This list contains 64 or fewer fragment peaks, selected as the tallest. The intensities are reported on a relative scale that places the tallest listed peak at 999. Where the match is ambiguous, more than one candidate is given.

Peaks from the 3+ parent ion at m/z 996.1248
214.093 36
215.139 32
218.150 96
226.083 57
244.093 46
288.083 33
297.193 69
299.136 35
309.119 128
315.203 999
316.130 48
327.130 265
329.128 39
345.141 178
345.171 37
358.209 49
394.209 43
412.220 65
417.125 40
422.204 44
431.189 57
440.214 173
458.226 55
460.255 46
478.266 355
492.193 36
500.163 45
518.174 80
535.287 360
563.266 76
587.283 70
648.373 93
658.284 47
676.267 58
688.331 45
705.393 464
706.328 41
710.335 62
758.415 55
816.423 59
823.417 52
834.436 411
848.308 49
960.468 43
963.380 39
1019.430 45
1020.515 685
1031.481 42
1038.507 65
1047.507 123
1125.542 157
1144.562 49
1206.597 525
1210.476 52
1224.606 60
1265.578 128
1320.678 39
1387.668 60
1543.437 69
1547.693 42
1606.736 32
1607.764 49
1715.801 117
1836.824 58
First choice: ENTIFTNC[Carbamidomethyl]GLTEDGDIWWEGIGYPAK
Estimated confidence: near certain, 99%
Next best: n/a
Mods: carbamidomethylation on C8
Molecular formula: C134H192N32O44S
Precursor error: +1.2 ppm
Backbone bonds with an ion: 12 of 25
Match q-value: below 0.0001
Protein: Phosphoenolpyruvate carboxykinase [GTP] (pckG, A0A0B7H049)
Protein positions: 331-356
Order not shown by the fragments: E1-N2, F5-I16, A25-K26
What each peak is: 215.139 internal TI | 218.150 y2 | 226.083 b2-H2O | 244.093 b2 | 288.083 internal DGD | 297.193 y3-H2O | 315.203 y3 | 316.130 internal WE | 327.130 b3-H2O | 345.141 b3 | 417.125 internal EDGD | 440.214 b4-H2O | 458.226 b4 | 460.255 y4-H2O | 478.266 y4 | 535.287 y5 | 587.283 b5-H2O | 648.373 y6 | 688.331 b6-H2O | 705.393 y7 | 816.423 y8-H2O | 834.436 y8 | 963.380 b8-NH3 | 1019.430 b9-H2O | 1020.515 y9 | 1206.597 y10

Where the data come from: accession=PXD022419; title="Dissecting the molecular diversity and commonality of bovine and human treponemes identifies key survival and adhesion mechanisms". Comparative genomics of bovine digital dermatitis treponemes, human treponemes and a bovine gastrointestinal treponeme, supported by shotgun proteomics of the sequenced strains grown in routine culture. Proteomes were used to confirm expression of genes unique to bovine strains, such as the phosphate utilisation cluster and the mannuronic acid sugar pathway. The sample: organism: Treponema phagedenis; material: cell pellet. Peptides were generated by digestion with trypsin. Instrument | Q Exactive.